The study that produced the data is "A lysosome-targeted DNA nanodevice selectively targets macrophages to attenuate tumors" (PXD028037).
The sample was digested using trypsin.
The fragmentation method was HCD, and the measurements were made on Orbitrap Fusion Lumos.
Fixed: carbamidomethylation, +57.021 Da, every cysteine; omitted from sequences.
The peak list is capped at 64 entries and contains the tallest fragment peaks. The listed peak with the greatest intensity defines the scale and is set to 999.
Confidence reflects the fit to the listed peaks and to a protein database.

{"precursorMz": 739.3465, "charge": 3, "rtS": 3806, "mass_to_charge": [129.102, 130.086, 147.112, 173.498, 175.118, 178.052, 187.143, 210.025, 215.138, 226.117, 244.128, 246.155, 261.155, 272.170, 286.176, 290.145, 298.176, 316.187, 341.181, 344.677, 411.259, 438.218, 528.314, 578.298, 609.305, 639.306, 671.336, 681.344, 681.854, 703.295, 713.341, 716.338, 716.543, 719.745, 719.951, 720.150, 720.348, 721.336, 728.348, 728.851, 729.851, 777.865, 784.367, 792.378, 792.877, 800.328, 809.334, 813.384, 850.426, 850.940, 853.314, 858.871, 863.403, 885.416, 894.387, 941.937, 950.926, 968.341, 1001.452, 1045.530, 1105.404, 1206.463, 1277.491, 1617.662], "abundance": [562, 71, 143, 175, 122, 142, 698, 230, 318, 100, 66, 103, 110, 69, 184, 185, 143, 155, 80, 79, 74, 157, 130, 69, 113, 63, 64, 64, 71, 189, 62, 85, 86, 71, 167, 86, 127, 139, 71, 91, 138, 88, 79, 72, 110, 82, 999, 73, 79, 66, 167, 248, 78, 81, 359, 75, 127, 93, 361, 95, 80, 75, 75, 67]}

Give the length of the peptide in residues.
Its length is 21 residues.

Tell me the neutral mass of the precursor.
First m/z − 1.00728, then × 3: 2215.018 Da.

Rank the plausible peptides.
TITIAVPDKATHDGSSCGDDR
Certainty: very strong

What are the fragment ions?
175.118,y1
187.143,a2
215.138,b2
244.128,internal-DK
286.176,internal-TIA
290.145,y2
298.176,b3-H2O
316.187,b3
341.181,internal-PDK
411.259,b4-H2O
703.295,y13++
800.328,y15-H2O++
809.334,y15++
853.314,y8
858.871,y16++
894.387,y17++
941.937,y18-H2O++
950.926,y18++
968.341,y9
1001.452,y19++
1105.404,y10
1206.463,y11
1277.491,y12
1617.662,y15

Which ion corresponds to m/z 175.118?
The ion observed at m/z 175.118 is y1. It represents the last residue (R), charge 1+.

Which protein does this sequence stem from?
Lysosome-associated membrane glycoprotein 2 (Lamp2, P17047), residues 59 to 79.

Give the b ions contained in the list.
b2 and b3.